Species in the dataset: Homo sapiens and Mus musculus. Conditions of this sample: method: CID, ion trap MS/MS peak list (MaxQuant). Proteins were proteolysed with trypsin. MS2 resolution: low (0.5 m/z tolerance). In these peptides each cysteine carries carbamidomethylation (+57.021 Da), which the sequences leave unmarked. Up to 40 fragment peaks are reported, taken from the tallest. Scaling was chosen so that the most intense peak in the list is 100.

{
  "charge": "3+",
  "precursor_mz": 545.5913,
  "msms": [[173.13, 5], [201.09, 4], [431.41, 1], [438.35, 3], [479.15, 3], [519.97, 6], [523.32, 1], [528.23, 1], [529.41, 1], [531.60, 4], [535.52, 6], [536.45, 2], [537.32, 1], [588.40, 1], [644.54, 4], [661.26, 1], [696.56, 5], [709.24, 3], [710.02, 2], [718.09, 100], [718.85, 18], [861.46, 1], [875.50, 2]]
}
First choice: TVFAEHISDECK(+43.01)R
P(correct): 25%
Lower-ranked matches: none of these (75%)
Neutral mass: 1633.752 Da
Identified fragments: 173.13 = a2; 201.09 = b2; 479.15 = y11(3+); 644.54 = y10(2+); 718.09 = y11(2+)